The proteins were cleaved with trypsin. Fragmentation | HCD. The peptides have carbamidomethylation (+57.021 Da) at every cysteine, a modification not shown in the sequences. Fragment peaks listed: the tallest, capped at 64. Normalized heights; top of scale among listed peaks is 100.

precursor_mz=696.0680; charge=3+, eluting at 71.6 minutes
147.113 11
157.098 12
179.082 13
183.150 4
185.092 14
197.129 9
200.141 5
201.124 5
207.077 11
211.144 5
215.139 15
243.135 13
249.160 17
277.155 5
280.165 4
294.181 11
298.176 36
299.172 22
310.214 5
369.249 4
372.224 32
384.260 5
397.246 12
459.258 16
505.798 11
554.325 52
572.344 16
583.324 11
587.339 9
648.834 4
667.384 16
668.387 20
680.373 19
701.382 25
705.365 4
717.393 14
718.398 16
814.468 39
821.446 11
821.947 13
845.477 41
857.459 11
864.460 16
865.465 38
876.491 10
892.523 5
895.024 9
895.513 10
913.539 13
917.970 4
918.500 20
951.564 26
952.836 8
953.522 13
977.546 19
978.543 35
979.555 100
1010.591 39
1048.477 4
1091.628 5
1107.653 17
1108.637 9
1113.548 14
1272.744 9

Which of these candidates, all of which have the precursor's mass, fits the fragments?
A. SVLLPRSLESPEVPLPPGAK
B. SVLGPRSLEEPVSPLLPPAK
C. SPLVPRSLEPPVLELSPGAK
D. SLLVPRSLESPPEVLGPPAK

C; SPLVPRSLEPPVLELSPGAK.

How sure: 0.99
Assigned peaks: 147.11 -> y1, 372.22 -> y4, 459.26 -> y5, 572.34 -> y6, 701.38 -> y7, 814.47 -> y8, 913.54 -> y9, 1010.59 -> y10, 505.80 -> y10^2+, 1107.65 -> y11, 554.33 -> y11^2+, 845.48 -> y16^2+, 895.02 -> y17^2+, 951.56 -> y18^2+, 185.09 -> b2, 298.18 -> b3, 397.25 -> b4, 979.56 -> b9, 587.34 -> b11^2+, 1272.74 -> b12, 200.14 -> y2-H2O, 201.12 -> y2-NH3, 895.51 -> y9-H2O, 280.17 -> b3-H2O, 157.10 -> a2, 369.25 -> a4, 183.15 -> internal-PL-CO, 197.13 -> internal-VP, 211.14 -> internal-PL, 215.14 -> internal-LE-CO, 243.14 -> internal-LE, 294.18 -> internal-PPV, 310.21 -> internal-PLV, 583.32 -> internal-PRSLE, 680.37 -> internal-PRSLEP